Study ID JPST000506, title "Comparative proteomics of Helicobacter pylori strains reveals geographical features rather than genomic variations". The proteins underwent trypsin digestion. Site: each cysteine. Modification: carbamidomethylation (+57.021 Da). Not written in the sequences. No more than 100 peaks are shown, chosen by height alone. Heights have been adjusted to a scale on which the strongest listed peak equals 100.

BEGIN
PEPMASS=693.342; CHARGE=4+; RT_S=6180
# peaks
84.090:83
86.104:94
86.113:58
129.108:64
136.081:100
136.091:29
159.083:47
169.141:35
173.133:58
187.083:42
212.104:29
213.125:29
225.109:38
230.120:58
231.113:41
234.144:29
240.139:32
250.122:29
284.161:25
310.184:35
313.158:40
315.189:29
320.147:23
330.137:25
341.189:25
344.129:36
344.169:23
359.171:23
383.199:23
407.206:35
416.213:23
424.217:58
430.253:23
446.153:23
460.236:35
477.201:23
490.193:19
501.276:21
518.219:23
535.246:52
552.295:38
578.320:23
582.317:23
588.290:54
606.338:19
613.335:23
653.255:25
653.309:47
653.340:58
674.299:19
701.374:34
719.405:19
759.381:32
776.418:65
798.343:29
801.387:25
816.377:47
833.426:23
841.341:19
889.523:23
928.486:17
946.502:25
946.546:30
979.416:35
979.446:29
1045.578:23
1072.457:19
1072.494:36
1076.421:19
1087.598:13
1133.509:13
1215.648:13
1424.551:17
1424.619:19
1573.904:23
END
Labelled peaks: y2 (310.184), y3 (424.217), y4 (552.295), y5 (653.340), y6 (816.377), y7 (979.446), y12 (1424.619), y21 2+ (1133.509), b5 (606.338), b6 (719.405), b7 (776.418), b8 (889.523), b9 (946.546), b10 (1045.578), y3-NH3 (407.206), y4-NH3 (535.246), b6-H2O (701.374), b7-NH3 (759.381), b12-H2O (1215.648)
ID: KFTQTIGIGVTSIGEGSDYYTQNYK
Confidence: 0.99
Mods: none
Formula: C124H188N30O42
Bonds covered: 14 of 24
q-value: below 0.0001
Source protein: Oxygen-independent coproporphyrinogen III oxidase (hemN, Q9ZLH0)
Protein's organism: Helicobacter pylori